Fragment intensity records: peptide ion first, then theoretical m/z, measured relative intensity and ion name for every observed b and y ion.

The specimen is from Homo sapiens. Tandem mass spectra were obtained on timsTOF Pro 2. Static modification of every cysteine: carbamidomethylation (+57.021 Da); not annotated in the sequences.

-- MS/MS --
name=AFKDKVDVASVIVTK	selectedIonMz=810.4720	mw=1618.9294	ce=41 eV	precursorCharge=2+
#mz	I	Annotation
147.113	9.9	y(1)
347.208	47.2	b(3)
347.229	100.0	y(3)
460.313	90.1	y(4)
462.235	37.4	b(4)
590.330	98.9	b(5)
689.398	63.7	b(6)
717.451	68.1	y(7)
804.425	76.9	b(7)
816.519	82.4	y(8)
903.493	91.2	b(8)
931.546	52.7	y(9)
1030.614	11.0	y(10)
1061.563	14.3	b(10)
1158.709	54.9	y(11)
1160.631	34.1	b(11)
1273.715	76.9	b(12)
1273.736	34.1	y(12)
1372.783	29.7	b(13)

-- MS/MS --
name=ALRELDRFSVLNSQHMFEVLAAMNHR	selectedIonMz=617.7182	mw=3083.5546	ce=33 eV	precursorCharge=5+
#mz	I	Annotation
314.653	91.7	y(5)^2
426.221	50.4	y(3)
557.261	55.0	y(4)
628.298	38.5	y(5)
698.383	8.3	b(6)
699.336	75.2	y(6)
707.894	100.0	b(12)^2
815.439	74.3	b(14)^2

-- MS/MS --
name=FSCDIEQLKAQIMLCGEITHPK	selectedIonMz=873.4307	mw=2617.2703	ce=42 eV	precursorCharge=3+
#mz	I	Annotation
244.166	78.9	y(2)
381.224	58.5	y(3)
395.138	69.1	b(3)
471.229	72.4	y(8)^2
482.272	49.6	y(4)
510.165	56.1	b(4)
527.771	76.4	y(9)^2
593.291	59.3	y(10)^2
595.356	79.7	y(5)
623.249	50.4	b(5)
649.833	61.8	y(11)^2
660.816	85.4	b(11)^2
717.358	73.2	b(12)^2
724.399	30.9	y(6)
781.420	97.6	y(7)
782.879	87.8	b(13)^2
813.429	91.8	y(14)^2
839.421	52.1	b(14)^2
869.971	45.5	y(15)^2
880.351	58.5	b(7)
941.451	100.0	y(8)
947.947	61.8	b(16)^2
993.435	39.8	b(8)
998.521	91.1	y(17)^2
1054.535	61.0	y(9)
1055.063	39.8	y(18)^2
1112.577	91.8	y(19)^2
1119.534	56.9	b(19)^2
1185.575	28.5	y(10)
1188.063	39.8	b(20)^2
1192.592	71.5	y(20)^2
1236.108	69.1	y(21)^2
1236.590	18.7	b(21)^2
1298.660	33.3	y(11)
1320.625	8.1	b(11)
1433.709	18.7	b(12)
1564.750	56.9	b(13)